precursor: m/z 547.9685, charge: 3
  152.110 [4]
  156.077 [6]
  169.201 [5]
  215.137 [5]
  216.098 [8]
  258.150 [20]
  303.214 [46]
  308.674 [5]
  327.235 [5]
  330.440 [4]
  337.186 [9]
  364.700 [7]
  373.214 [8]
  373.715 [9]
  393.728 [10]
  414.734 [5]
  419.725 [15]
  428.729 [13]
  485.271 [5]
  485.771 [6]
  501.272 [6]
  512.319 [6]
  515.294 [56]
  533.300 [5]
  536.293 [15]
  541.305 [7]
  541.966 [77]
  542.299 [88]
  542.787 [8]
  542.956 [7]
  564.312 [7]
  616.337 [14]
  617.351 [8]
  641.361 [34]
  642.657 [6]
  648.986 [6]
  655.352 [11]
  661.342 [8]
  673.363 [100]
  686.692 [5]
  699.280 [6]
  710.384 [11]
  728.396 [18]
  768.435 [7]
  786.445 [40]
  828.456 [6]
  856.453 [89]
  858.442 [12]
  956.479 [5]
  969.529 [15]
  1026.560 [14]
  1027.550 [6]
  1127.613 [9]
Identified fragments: 303.214 = y2, 152.110 = y2++, 515.294 = y4, 258.150 = y4++, 616.337 = y5, 308.674 = y5++, 673.363 = y6, 337.186 = y6++, 786.445 = y7, 393.728 = y7++, 501.272 = y9++, 512.319 = b4, 641.361 = b5, 728.396 = b6, 364.700 = b6++, 856.453 = b7, 428.729 = b7++, 969.529 = b8, 485.271 = b8++, 1026.560 = b9, 1127.613 = b10, 564.312 = b10++, 655.352 = y6-H2O, 768.435 = y7-H2O, 710.384 = b6-H2O, 419.725 = b7-H2O++, 661.342 = b12-H2O++, 828.456 = a7, 541.966 = prec-H2O+++, 542.299 = prec-NH3+++, 216.098 = int SQ, 485.771 = b8++ 13C
Best match: LRELESQLGTPDKR (almost certain, 99%)
PTMs: none
Calculated mass: 1640.8846 Da
Error: -0.6 ppm
Share of listed intensity explained: 84%
Bonds covered: 8 of 13
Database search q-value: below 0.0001
From protein: NAD-specific glutamate dehydrogenase (gdhB, A0A0D8FYP6)
Order not fixed by the main ion series: L1-L4, P11-D12, K13-R14

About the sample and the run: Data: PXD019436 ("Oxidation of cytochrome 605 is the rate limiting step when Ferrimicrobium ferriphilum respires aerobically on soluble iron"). Origin (species): Ferrimicrobium acidiphilum DSM 19497. The sample: strain: DSM 19497; material: cells. Digested with trypsin. Which instrument and fragmentation? Orbitrap Fusion and HCD.